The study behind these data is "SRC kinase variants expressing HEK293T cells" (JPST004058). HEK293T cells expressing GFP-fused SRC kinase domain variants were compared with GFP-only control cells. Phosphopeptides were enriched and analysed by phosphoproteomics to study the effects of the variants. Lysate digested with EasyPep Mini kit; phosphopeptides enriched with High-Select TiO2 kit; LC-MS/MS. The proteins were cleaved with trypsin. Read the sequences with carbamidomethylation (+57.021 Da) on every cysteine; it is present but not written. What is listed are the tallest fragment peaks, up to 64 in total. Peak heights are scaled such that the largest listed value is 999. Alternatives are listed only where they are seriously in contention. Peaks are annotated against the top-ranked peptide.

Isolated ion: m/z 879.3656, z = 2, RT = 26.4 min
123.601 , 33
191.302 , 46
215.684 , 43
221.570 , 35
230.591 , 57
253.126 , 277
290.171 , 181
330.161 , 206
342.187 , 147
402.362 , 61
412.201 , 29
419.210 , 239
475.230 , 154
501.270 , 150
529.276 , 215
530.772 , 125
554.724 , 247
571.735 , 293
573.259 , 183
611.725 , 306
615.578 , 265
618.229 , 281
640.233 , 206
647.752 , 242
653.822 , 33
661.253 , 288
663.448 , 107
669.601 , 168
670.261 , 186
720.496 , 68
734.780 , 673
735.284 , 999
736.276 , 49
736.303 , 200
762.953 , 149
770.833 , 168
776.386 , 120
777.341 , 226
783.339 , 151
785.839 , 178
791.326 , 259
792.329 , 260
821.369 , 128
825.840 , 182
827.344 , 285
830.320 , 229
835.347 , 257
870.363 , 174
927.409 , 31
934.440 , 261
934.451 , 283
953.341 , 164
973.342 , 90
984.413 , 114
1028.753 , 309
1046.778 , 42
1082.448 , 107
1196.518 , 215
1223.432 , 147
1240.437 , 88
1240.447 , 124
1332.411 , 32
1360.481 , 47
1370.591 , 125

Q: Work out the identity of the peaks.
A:
- y3 +LSA, 290.171
- y4 +E, 419.210
- y9, 934.440
- b3 +ANR, 342.187
- b8, 953.341
- b11 +EGT, 1240.447
- b12++ +V, 670.261
- b13++ +E, 734.780
- b14++ +L, 791.326
- y15-NH3++, 835.347
- b9-H3PO4, 984.413
- b11-NH3, 1223.432
- b11-H3PO4++, 571.735
- b11-H2O++, 611.725
- b12-H2O++, 661.253
- b13-H3PO4, 1370.591
- b15-H3PO4++, 785.839
- b15-H2O++, 825.840
- prec-H2O++, 870.363
- b13++ isotope, 735.284

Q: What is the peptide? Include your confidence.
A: ANRADS(+79.97)EEEGTVELSA [0.98]

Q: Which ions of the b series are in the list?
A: b3, b8, b11, b12, b13 and b14.

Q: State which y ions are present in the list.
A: y3, y4 and y9.

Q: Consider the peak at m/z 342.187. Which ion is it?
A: Peak m/z 342.187 -> b3: the first 3 residues (ANR), charge 1+.